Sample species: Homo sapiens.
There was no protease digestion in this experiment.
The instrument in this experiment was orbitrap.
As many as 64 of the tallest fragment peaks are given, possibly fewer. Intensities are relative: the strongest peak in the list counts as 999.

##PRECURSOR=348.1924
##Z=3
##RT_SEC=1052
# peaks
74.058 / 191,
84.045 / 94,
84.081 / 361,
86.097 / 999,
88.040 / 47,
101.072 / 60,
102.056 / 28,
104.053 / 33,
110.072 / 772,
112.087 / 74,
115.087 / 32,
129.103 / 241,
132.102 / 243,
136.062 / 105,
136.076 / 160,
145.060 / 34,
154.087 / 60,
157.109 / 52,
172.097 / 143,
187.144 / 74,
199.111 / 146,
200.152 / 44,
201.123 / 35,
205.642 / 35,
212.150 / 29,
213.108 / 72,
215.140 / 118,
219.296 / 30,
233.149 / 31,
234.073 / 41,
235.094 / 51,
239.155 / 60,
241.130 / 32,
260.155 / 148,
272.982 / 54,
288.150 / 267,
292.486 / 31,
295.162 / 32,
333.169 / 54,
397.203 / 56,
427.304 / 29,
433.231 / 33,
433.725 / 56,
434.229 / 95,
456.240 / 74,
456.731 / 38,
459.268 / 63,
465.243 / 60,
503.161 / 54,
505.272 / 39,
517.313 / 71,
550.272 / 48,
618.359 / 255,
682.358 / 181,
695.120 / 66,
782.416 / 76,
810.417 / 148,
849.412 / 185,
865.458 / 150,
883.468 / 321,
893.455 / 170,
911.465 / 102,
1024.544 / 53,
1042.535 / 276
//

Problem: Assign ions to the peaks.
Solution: L/I immonium at 86.097, H immonium at 110.072, a7 at 883.468, b2 at 288.150, y5 at 618.359, y1 at 132.102, b5 at 682.358, b7-H2O at 893.455, a2 at 260.155, b6 at 810.417, y2-H2O at 215.140, b7 at 911.465, Q-NH3 immonium at 84.045, R-NH3 immonium at 112.087, b7^2 at 456.240, b3^2 at 213.108, y4 at 517.313, Q immonium at 101.072, b6-NH3^2 at 397.203, b5-NH3^2 at 333.169, M immonium at 104.053, y2 at 233.149

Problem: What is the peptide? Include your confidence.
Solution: RMHTRQTL [high]

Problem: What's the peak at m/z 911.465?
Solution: The signal at m/z 911.465 is annotated b7: the first 7 residues (RMHTRQT), charge 1+.

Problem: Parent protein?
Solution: Large ribosomal subunit protein mL45 (MRPL45, Q9BRJ2), residues 215 to 222.

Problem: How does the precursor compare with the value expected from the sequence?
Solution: m/z (calc) = 348.1907; error = +5.0 ppm.